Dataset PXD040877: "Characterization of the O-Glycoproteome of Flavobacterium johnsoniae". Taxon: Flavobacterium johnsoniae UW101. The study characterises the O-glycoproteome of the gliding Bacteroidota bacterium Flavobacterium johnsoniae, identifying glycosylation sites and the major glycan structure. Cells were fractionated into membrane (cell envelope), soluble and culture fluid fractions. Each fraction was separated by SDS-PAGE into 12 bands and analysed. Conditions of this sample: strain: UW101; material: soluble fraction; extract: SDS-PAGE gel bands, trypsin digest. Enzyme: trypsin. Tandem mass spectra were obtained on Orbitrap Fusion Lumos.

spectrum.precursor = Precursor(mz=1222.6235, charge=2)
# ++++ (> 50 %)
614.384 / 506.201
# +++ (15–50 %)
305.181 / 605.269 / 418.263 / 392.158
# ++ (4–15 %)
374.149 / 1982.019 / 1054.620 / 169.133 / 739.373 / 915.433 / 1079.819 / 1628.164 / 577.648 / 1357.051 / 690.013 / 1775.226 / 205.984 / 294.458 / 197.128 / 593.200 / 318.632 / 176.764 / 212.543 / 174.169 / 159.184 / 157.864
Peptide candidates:
1) (ac)-YWNVAGSLYFFGQAAIPVITGK - toss-up
Measured neutral mass: 2443.232 Da
Explained peaks: 305.181 y3, 418.263 y4, 614.384 y6, 1054.620 y11, 392.158 b2, 506.201 b3, 605.269 b4, 374.149 b2-H2O, 915.433 b8-H2O, 169.133 int. PV-CO, 197.128 int. PV